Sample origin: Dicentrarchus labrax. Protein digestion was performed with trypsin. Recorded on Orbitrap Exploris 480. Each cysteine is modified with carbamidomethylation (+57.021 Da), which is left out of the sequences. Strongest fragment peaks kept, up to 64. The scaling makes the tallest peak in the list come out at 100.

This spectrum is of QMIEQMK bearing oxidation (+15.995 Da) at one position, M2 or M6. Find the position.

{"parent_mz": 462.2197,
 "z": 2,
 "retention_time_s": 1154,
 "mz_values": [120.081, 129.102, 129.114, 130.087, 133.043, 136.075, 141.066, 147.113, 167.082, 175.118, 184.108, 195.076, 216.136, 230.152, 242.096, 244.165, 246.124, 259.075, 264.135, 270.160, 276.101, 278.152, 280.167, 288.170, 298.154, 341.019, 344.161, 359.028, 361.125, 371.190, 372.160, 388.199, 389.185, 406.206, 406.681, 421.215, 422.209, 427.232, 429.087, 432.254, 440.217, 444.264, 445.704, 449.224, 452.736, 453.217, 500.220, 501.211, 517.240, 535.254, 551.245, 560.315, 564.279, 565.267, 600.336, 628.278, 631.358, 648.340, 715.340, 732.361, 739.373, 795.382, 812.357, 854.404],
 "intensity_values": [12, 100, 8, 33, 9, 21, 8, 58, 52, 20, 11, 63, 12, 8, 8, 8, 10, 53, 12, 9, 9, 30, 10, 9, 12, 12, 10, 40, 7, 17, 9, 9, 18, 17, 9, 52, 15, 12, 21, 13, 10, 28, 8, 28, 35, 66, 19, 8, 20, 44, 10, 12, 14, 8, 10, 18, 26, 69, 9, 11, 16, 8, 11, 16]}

M2 is the modified position, so the peptide reads QM(ox)IEQMK. The fragment evidence, y2 at 278.152, y4 at 535.254 and y5 at 648.340, agrees with M2 but not with M6.

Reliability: 99%
Peak annotations: y1-H2O = 129.102; y1-NH3 = 130.087; y1 = 147.113; b2-NH3 = 259.075; b2 = 276.101; y2 = 278.152; internal-IEQ = 371.190; b3-NH3 = 372.160; y3-H2O = 388.199; b3 = 389.185; y3 = 406.206; precursor-H2O++ = 453.217; b4-H2O = 500.220; y4-H2O = 517.240; y4 = 535.254; b5-H2O = 628.278; y5 = 648.340; y6 = 795.382